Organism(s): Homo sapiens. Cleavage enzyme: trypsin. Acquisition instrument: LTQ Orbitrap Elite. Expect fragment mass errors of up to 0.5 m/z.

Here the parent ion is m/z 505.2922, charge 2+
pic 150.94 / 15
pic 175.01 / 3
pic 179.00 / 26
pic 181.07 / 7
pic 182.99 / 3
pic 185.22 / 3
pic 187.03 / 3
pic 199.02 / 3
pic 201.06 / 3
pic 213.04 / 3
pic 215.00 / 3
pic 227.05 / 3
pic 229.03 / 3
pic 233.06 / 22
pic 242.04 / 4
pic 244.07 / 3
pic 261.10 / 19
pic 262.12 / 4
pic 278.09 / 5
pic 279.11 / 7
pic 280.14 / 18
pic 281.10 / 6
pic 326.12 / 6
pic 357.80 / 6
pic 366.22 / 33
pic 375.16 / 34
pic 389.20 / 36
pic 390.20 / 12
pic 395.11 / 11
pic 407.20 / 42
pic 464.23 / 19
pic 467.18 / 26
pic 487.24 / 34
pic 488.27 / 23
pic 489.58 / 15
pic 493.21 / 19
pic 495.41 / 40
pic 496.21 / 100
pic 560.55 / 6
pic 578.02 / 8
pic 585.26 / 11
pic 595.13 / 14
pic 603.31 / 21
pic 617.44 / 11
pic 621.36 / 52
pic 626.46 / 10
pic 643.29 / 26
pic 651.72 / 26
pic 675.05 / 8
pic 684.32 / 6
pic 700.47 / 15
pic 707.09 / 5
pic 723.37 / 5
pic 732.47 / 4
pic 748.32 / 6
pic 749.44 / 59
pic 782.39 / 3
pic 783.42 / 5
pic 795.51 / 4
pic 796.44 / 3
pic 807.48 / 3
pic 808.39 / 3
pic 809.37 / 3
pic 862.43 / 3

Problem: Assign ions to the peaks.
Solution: y1 +R[Label:13C(6)] = 181.07, y3 +PE = 407.20, y5 +LT = 621.36, y6 +Q = 749.44, y6++ = 375.16, y7 +L = 862.43, b2 +FL = 261.10, b3 +Q = 389.20, b5 +LT = 603.31, b6 +P = 700.47, y6-NH3 = 732.47, b5-H2O = 585.26, a2 = 233.06, p-H2O++ = 496.21

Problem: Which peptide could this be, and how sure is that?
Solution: FLQLTPER[Label:13C(6)]
Estimated confidence: confident, 99%

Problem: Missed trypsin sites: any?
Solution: Count: 0.